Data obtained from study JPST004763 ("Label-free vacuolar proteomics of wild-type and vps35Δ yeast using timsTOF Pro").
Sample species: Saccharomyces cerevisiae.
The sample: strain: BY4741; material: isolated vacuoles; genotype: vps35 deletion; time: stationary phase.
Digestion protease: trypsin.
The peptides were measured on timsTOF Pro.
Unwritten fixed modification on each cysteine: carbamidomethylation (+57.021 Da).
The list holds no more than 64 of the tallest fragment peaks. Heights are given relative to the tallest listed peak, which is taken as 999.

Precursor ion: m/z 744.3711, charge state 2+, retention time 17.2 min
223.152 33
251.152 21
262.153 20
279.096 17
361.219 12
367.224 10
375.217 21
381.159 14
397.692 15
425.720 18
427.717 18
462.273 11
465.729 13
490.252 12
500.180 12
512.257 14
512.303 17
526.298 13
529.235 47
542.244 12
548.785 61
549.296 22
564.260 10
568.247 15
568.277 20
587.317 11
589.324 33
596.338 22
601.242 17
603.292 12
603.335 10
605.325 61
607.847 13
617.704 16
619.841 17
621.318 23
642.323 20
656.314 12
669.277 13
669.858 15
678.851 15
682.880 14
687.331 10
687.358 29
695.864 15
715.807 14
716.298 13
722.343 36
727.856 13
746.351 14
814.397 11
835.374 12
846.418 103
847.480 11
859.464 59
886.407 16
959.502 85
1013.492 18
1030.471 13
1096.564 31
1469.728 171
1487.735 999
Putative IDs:
1. DYLHLNEIDEVK | 99%
PTMs: none
Molecular formula: C66H102N16O23
Source protein: U1 SNP1-associating protein 1 (USA1, Q03714)
Observed mass: 1486.728 Da
Residues the ladder does not order: D1-Y2, N6-E7, E10-K12
Assignments:
375.217,y3
490.252,y4
603.335,y5
846.418,y7
959.502,y8
1096.564,y9
548.785,y9 2+
605.325,y10 2+
279.096,b2
529.235,b4
642.323,b5
1487.735,parent